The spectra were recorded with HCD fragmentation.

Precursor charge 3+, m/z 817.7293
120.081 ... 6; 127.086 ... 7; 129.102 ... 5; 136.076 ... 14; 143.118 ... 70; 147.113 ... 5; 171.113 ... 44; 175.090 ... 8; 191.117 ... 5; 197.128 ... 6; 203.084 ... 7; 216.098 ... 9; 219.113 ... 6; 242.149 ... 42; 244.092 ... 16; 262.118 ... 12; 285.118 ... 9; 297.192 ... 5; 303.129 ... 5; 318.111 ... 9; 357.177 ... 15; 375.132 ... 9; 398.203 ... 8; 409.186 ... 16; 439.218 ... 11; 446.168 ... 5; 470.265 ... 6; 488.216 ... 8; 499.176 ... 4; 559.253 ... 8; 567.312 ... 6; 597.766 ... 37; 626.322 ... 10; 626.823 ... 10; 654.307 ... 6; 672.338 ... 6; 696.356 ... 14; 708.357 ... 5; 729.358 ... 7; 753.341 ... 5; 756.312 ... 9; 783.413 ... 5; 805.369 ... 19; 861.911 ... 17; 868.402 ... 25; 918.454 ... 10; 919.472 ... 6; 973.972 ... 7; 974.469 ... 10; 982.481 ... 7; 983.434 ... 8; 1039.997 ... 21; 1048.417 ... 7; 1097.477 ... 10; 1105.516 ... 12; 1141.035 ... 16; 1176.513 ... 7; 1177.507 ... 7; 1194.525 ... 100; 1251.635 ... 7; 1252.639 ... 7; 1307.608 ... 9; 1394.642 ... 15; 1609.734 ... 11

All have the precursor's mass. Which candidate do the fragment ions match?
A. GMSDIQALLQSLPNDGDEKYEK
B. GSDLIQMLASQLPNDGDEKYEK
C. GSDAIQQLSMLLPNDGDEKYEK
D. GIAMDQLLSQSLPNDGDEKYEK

The answer is GIAMDQLLSQSLPNDGDEKYEK, option D. Looking at matched b and y ions, we get 13 for A, 12 for B, 11 for C and 24 for D.

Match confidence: 99%
Labelled peaks:
* 147.113 = y1
* 439.218 = y3
* 567.312 = y4
* 696.356 = y5
* 868.402 = y7
* 983.434 = y8
* 1097.477 = y9
* 1194.525 = y10
* 597.766 = y10 2+
* 1307.608 = y11
* 654.307 = y11 2+
* 1394.642 = y12
* 1609.734 = y14
* 805.369 = y14 2+
* 861.911 = y15 2+
* 918.454 = y16 2+
* 982.481 = y17 2+
* 1039.997 = y18 2+
* 1105.516 = y19 2+
* 1141.035 = y20 2+
* 171.113 = b2
* 242.149 = b3
* 488.216 = b5
* 729.358 = b7
* 129.102 = y1-H2O
* 1176.513 = y10-H2O
* 1177.507 = y10-NH3
* 753.341 = y13-NH3 2+
* 973.972 = y17-NH3 2+
* 143.118 = a2
* 175.090 = internal AM-CO
* 203.084 = internal AM
* 216.098 = internal SQ
* 244.092 = internal DQ
* 285.118 = internal SQS-H2O
* 303.129 = internal SQS
* 318.111 = internal AMD
* 357.177 = internal DQL
* 375.132 = internal MDQ
* 446.168 = internal AMDQ
* 499.176 = internal PNDGD
* 136.076 = imm. Y
* 974.469 = y17-NH3 2+ isotope